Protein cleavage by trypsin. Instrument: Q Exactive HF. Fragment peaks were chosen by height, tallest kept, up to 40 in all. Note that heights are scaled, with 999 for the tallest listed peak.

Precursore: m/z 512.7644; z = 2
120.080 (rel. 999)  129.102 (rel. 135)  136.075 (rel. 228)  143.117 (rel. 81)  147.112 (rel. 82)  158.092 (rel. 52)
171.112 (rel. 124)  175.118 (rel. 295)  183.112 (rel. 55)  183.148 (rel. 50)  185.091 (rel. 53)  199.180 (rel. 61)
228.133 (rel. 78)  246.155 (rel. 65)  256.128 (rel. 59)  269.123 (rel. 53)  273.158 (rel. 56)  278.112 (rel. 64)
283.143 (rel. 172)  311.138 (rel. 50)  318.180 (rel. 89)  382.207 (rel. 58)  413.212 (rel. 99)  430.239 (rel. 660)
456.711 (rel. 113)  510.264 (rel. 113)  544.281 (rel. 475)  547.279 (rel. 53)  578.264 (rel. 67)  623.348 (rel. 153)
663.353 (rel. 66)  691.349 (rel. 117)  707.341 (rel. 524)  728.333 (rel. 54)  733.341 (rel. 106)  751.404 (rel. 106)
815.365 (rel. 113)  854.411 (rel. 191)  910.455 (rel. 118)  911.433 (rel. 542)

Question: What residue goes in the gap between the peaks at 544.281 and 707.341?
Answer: The gap amounts to 163.060; the matching residue is tyrosine (Y) at residue mass 163.063.

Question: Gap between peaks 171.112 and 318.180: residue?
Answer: That is a gap of 147.068, so it matches phenylalanine (F) (residue mass 147.068).

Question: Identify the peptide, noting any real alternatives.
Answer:
- LGFYNPSAR | 99%

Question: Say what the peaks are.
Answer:
- 120.080: imm(F)
- 430.239: y4
- 911.433: y8
- 707.341: y6
- 544.281: y5
- 175.118: y1
- 136.075: imm(Y)
- 854.411: y7
- 283.143: internal-FY-CO
- 171.112: b2
- 413.212: y4-NH3
- 318.180: b3
- 143.117: a2
- 578.264: b5-NH3
- 246.155: y2
- 278.112: internal-YN
- 256.128: internal-PSA
- 185.091: internal-PS
- 158.092: y1-NH3
- 311.138: internal-FY